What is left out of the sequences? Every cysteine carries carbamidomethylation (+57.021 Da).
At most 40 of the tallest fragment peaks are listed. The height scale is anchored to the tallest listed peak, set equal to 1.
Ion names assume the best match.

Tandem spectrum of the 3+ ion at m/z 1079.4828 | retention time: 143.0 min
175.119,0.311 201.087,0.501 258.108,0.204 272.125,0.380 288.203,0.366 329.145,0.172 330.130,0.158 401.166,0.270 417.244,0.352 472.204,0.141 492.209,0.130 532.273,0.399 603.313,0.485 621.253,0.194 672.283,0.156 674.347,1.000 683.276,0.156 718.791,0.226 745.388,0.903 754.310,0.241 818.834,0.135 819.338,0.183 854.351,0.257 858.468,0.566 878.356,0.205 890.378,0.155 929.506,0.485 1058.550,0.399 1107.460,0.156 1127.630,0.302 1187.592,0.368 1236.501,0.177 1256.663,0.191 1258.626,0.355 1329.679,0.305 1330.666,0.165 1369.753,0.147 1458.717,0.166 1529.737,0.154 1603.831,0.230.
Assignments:
175.119	y1 +R
288.203	y2 +L
417.244	y3 +E
532.273	y4 +D
603.313	y5 +A
674.347	y6 +A
745.388	y7 +A
858.468	y8 +L
929.506	y9 +A
1058.550	y10 +E
1187.592	y11 +E
1258.626	y12 +A
1458.717	y14 +EA
1529.737	y15 +A
258.108	b3 +AGE
329.145	b4 +A
492.209	b5 +Y
621.253	b6 +E
878.356	b9 +GAE
1107.460	b12 +SAA
1236.501	b13 +E
201.087	int EA
272.125	int AAE
330.130	int AEE
401.166	int AAEE
Best hit: AGEAYEGAESAAEEAAEAAEAAEEALAAADELR
ID confidence: very high
Alternative assignments: n/a
Modifications: none | Chemical formula: C133H206N36O58 | Matched intensity: 75% | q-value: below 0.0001 | Order not shown by the fragments: A1-E3, G7-E9, S10-A12, E14-A18, E20-A21

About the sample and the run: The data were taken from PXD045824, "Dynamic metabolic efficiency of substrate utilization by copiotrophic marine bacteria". The study covers Alteromonas macleodii and Ruegeria pomeroyi DSS-3. Sample conditions: strain: DSS-3; material: cells; medium: acetate. The protease here was trypsin. Note that the instrument was Orbitrap Fusion.